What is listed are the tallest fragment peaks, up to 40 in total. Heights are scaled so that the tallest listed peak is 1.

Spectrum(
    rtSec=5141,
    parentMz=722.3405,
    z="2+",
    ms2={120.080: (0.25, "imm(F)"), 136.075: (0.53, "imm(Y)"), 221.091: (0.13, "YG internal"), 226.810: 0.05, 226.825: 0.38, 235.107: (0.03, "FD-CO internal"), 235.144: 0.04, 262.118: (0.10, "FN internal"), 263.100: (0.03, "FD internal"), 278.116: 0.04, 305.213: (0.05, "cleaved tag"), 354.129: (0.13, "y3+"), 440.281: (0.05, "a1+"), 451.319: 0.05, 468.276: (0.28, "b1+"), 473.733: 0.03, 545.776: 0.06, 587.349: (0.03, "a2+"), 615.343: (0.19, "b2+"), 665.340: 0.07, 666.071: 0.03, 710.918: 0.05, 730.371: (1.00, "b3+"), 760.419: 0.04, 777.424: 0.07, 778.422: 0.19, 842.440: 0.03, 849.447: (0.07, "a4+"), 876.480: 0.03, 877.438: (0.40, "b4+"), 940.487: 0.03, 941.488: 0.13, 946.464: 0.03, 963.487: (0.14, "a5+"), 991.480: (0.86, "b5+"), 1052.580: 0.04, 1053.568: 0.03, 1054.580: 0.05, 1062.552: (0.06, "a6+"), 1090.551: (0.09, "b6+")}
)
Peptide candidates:
1) [TMTpro]-YFDFNVYGD - very strong
Modified residues: a TMTpro tag on the N-terminus | Error: -1.0 ppm | Intensity explained: 75% | Backbone bonds with an ion: 6 of 8 | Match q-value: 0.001 | Residues whose order the peaks leave open: Y7-D9

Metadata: Peptides were produced with trypsin as the protease. The data come from Orbitrap Fusion Lumos.